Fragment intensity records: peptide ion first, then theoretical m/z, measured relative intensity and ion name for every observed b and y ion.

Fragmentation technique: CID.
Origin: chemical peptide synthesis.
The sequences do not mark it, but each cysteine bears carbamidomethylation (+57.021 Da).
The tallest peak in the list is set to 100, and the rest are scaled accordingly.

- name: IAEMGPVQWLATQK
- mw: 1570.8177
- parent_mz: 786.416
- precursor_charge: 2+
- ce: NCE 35
m/z = 275.171, h = 2, ion = y2
m/z = 314.171, h = 15, ion = b3
m/z = 376.219, h = 27, ion = y3
m/z = 437.743, h = 4, ion = y7^2
m/z = 445.212, h = 14, ion = b4
m/z = 447.256, h = 30, ion = y4
m/z = 487.277, h = 3, ion = y8^2
m/z = 502.233, h = 14, ion = b5
m/z = 535.803, h = 6, ion = y9^2
m/z = 560.340, h = 25, ion = y5
m/z = 599.286, h = 7, ion = b6
m/z = 629.834, h = 40, ion = y11^2
m/z = 694.356, h = 68, ion = y12^2
m/z = 698.354, h = 12, ion = b7
m/z = 729.874, h = 29, ion = y13^2
m/z = 746.420, h = 33, ion = y6
m/z = 826.413, h = 13, ion = b8
m/z = 874.478, h = 33, ion = y7
m/z = 973.547, h = 5, ion = y8
m/z = 1012.492, h = 16, ion = b9
m/z = 1070.599, h = 100, ion = y9
m/z = 1125.576, h = 28, ion = b10
m/z = 1127.621, h = 99, ion = y10
m/z = 1196.613, h = 25, ion = b11
m/z = 1258.661, h = 29, ion = y11
m/z = 1297.661, h = 3, ion = b12
m/z = 1387.704, h = 6, ion = y12
m/z = 1425.719, h = 14, ion = b13

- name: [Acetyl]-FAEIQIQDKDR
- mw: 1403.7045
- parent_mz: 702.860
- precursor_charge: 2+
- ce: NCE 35
m/z = 261.123, h = 33, ion = b2
m/z = 290.146, h = 10, ion = y2
m/z = 387.709, h = 2, ion = y6^2
m/z = 390.166, h = 96, ion = b3
m/z = 418.241, h = 97, ion = y3
m/z = 451.738, h = 6, ion = y7^2
m/z = 503.250, h = 68, ion = b4
m/z = 508.280, h = 45, ion = y8^2
m/z = 533.268, h = 36, ion = y4
m/z = 572.801, h = 24, ion = y9^2
m/z = 608.320, h = 63, ion = y10^2
m/z = 631.309, h = 14, ion = b5
m/z = 661.326, h = 66, ion = y5
m/z = 744.393, h = 30, ion = b6
m/z = 774.410, h = 100, ion = y6
m/z = 872.451, h = 1, ion = b7
m/z = 902.469, h = 91, ion = y7
m/z = 987.478, h = 5, ion = b8
m/z = 1015.553, h = 47, ion = y8
m/z = 1144.596, h = 9, ion = y9
m/z = 1215.633, h = 5, ion = y10
m/z = 1230.600, h = 37, ion = b10

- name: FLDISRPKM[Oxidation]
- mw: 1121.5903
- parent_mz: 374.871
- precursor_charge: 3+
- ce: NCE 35
m/z = 166.053, h = 2, ion = y1
m/z = 261.160, h = 10, ion = b2
m/z = 317.671, h = 2, ion = y5^2
m/z = 431.726, h = 100, ion = y7^2
m/z = 479.279, h = 1, ion = b8^2
m/z = 488.268, h = 19, ion = y8^2
m/z = 489.271, h = 9, ion = b4
m/z = 634.334, h = 2, ion = y5

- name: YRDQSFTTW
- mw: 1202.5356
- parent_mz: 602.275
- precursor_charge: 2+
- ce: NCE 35
m/z = 205.097, h = 38, ion = y1
m/z = 306.145, h = 45, ion = y2
m/z = 320.172, h = 5, ion = b2
m/z = 407.193, h = 18, ion = y3
m/z = 435.199, h = 3, ion = b3
m/z = 500.230, h = 13, ion = b8^2
m/z = 520.743, h = 1, ion = y8^2
m/z = 554.261, h = 10, ion = y4
m/z = 563.257, h = 15, ion = b4
m/z = 641.293, h = 6, ion = y5
m/z = 650.289, h = 11, ion = b5
m/z = 769.352, h = 2, ion = y6
m/z = 797.358, h = 48, ion = b6
m/z = 884.378, h = 6, ion = y7
m/z = 898.405, h = 59, ion = b7
m/z = 999.453, h = 100, ion = b8

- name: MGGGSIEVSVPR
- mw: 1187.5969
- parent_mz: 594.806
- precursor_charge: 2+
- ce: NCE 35
m/z = 175.119, h = 11, ion = y1
m/z = 189.069, h = 4, ion = b2
m/z = 246.091, h = 28, ion = b3
m/z = 272.172, h = 72, ion = y2
m/z = 303.112, h = 4, ion = b4
m/z = 343.695, h = 8, ion = y6^2
m/z = 371.240, h = 43, ion = y3
m/z = 390.144, h = 17, ion = b5
m/z = 400.237, h = 4, ion = y7^2
m/z = 443.753, h = 8, ion = y8^2
m/z = 458.272, h = 74, ion = y4
m/z = 472.264, h = 8, ion = y9^2
m/z = 500.775, h = 19, ion = y10^2
m/z = 503.228, h = 19, ion = b6
m/z = 529.285, h = 23, ion = y11^2
m/z = 557.341, h = 57, ion = y5
m/z = 632.271, h = 17, ion = b7
m/z = 686.383, h = 100, ion = y6
m/z = 731.339, h = 34, ion = b8
m/z = 799.467, h = 53, ion = y7
m/z = 818.371, h = 49, ion = b9
m/z = 886.499, h = 17, ion = y8
m/z = 917.440, h = 21, ion = b10
m/z = 943.521, h = 42, ion = y9
m/z = 1000.542, h = 9, ion = y10
m/z = 1014.492, h = 6, ion = b11
m/z = 1057.564, h = 13, ion = y11